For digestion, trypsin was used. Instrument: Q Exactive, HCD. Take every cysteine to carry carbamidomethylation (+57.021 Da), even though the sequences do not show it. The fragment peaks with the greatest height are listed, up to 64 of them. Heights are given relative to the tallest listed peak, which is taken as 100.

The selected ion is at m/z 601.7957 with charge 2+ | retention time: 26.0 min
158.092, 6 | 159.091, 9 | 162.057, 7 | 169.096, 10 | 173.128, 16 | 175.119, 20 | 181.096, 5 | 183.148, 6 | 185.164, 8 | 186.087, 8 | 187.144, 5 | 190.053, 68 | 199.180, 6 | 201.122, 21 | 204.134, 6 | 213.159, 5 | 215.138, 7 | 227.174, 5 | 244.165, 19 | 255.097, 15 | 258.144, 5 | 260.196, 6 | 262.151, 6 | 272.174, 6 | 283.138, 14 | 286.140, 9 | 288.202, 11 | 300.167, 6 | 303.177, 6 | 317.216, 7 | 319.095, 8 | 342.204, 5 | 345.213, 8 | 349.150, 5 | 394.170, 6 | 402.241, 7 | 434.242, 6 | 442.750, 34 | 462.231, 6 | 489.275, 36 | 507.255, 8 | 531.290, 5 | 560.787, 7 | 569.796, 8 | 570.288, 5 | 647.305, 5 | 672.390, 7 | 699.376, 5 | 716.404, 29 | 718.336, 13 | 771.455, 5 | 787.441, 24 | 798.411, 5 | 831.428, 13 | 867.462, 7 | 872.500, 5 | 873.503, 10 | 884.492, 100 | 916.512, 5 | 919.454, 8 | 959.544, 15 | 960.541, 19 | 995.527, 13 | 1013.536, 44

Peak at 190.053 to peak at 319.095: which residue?
The residue mass of glutamate (E) is 129.043, which matches the gap of 129.042.

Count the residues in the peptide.
10 residues.

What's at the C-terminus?
Arginine, i.e. R.

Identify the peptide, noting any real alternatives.
(+42.01)-M(+15.99)EPANLSNLR - 99%

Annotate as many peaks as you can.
{"175.119": "y1", "288.202": "y2", "402.241": "y3", "489.275": "y4", "716.404": "y6", "787.441": "y7", "884.492": "y8", "442.750": "y8++", "1013.536": "y9", "190.053": "b1", "319.095": "b2", "158.092": "y1-NH3", "699.376": "y6-NH3", "867.462": "y8-NH3", "434.242": "y8-NH3++", "995.527": "y9-H2O", "255.097": "b2-CH4SO", "162.057": "a1", "569.796": "prec-CH4SO++", "169.096": "int PA", "173.128": "int LS-CO", "186.087": "int AN", "201.122": "int LS", "283.138": "int PAN"}

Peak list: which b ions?
b1 and b2.

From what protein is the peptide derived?
Pleiotropic drug resistance protein 1 (PDR1, Q76CU2, Nicotiana tabacum), residues 1 to 10 (other genes whose proteins hold it: 3).

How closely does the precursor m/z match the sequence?
The m/z should be 601.7953 in theory, so the error is +0.6 ppm.

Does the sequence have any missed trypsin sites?
The peptide contains none.